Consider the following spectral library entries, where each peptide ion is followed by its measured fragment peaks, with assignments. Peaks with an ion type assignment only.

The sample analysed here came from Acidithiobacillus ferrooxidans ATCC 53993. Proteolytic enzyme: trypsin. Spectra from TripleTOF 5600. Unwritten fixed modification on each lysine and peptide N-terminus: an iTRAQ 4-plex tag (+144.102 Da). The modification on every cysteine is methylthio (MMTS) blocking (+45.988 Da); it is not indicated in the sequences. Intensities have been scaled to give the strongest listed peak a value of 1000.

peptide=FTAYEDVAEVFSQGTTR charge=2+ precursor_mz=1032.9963
175.121; 149 (y1)
264.183; 163 (a1)
292.180; 170 (b1)
393.223; 197 (b2)
446.246; 192 (b3-H2O)
464.261; 638 (b3)
599.331; 316 (a4)
627.321; 374 (b4)
756.377; 320 (b5)
778.384; 162 (y7-H2O)
796.401; 386 (y7)
871.396; 855 (b6)
895.477; 284 (y8)
1024.473; 497 (precursor-NH3²⁺)
1041.496; 257 (b8)
1095.554; 312 (y10)
1170.551; 135 (b9)
1269.604; 150 (b10)
1292.600; 140 (y12-NH3)
1309.644; 813 (y12)
1438.669; 1000 (y13)
1601.720; 959 (y14)
1672.782; 646 (y15)
1773.797; 760 (y16)
Posterior probability: 0.99

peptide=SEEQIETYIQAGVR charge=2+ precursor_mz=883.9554
204.149; 98 (a1)
232.144; 174 (b1)
402.246; 101 (y4)
462.230; 118 (a3)
490.228; 573 (b3)
530.301; 256 (y5)
618.285; 803 (b4)
731.378; 345 (b5)
806.445; 297 (y7)
875.442; 120 (precursor-NH3²⁺)
907.492; 431 (y8)
943.453; 168 (b7-H2O)
1018.513; 158 (y9-H2O)
1036.533; 1000 (y9)
1149.622; 868 (y10)
1277.687; 663 (y11)
1388.712; 236 (y12-H2O)
1406.723; 509 (y12)
Posterior probability: 0.99

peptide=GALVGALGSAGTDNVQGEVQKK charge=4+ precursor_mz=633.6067
273.171; 454 (b2)
291.215; 337 (y1)
315.127; 111 (int QGE)
358.258; 445 (a3)
386.256; 566 (b3)
457.325; 141 (a4)
485.323; 288 (b4)
542.343; 1000 (b5)
544.315; 165 (y7-NH3²⁺)
613.379; 709 (b6)
674.436; 131 (y3-NH3)
691.459; 144 (y3)
726.452; 129 (b7)
976.589; 418 (y6)
1087.624; 218 (y7-NH3)
1104.659; 136 (y7)
1432.777; 103 (y10)
Posterior probability: 0.99

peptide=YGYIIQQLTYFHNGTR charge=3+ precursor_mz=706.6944
110.073; 186 (H immonium)
175.118; 100 (y1)
258.157; 75 (y2-H2O)
308.172; 107 (b1)
365.189; 105 (b2)
430.194; 117 (y4-NH3)
447.229; 214 (y4)
500.256; 555 (a3)
528.253; 1000 (b3)
613.345; 310 (a4)
641.334; 975 (b4)
731.355; 285 (y6)
754.423; 405 (b5)
877.403; 75 (y7-NH3)
894.414; 385 (y7)
995.456; 431 (y8)
1010.535; 96 (b7)
1108.540; 226 (y9)
1236.601; 150 (y10)
1364.642; 76 (y11)
Posterior probability: 0.99